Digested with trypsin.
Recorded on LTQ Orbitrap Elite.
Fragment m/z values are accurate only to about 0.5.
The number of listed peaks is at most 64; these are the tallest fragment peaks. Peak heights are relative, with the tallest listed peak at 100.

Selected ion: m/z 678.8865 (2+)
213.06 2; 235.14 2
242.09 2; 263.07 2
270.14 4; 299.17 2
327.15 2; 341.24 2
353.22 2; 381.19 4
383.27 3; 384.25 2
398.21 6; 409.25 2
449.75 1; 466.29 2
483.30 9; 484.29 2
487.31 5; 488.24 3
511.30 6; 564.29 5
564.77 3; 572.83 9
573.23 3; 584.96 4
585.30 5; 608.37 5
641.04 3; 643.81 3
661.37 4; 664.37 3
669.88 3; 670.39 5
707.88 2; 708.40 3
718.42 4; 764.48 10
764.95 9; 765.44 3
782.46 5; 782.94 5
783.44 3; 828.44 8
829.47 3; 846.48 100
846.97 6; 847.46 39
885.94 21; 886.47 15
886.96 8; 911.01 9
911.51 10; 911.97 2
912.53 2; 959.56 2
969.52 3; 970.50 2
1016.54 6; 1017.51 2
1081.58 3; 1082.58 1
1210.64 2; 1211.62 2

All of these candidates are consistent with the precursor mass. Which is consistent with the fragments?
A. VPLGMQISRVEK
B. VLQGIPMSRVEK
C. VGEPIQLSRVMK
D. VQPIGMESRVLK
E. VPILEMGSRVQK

The answer is B, VLQGIPMSRVEK.

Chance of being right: 99%
Peaks accounted for:
m/z 341.24: b3
m/z 381.19: b4-NH3
m/z 398.21: b4
m/z 483.30: a5
m/z 511.30: b5
m/z 572.83: y10 2+
m/z 608.37: b6
m/z 669.88: precursor-H2O 2+
m/z 828.44: y7-H2O
m/z 846.48: y7
m/z 959.56: y8
m/z 1016.54: y9
m/z 1017.51: y9 iso1
m/z 1081.58: b10
m/z 1082.58: b10 iso1
m/z 1210.64: b11
m/z 1211.62: b11 iso1